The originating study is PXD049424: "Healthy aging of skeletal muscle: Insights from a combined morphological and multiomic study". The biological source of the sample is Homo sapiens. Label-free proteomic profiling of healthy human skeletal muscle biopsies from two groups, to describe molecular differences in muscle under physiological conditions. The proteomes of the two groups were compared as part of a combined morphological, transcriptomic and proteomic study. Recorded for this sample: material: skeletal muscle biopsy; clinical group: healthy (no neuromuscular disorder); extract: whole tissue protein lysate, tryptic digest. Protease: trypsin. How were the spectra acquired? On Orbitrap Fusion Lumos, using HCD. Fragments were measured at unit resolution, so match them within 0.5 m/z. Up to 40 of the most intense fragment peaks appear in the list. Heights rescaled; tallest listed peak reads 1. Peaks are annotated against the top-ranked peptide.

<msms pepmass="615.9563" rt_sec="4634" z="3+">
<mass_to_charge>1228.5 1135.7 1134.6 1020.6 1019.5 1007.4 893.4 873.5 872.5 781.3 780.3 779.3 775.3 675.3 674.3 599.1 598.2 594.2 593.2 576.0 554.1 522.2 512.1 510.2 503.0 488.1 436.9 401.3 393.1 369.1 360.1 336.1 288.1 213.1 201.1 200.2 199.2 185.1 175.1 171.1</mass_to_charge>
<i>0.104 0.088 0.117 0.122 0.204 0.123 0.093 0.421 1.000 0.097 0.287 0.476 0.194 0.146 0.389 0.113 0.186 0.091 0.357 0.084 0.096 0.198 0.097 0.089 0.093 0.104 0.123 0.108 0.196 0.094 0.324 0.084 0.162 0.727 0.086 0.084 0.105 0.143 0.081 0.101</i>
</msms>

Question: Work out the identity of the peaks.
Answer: y1 = 175.1, b4++ = 201.1, b3 = 288.1, y3 = 393.1, b4 = 401.3, b5 = 488.1, y4 = 522.2, y5 = 593.2, y5 M+1 = 594.2, y7 = 779.3, y7 M+1 = 780.3, y9 = 1007.4

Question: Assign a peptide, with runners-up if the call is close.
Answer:
#1 ACLISMGYDLGEAEFAR	very strong

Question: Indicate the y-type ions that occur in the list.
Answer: y1, y3, y4, y5, y7 and y9.

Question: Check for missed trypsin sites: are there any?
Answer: Count: 0.

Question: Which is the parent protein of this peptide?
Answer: Alpha-actinin-2 (ACTN2, P35609), residues 780 to 796.

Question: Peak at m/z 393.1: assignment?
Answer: The ion at m/z 393.1 is y3, corresponding to the last 3 residues (FAR), charge 1+.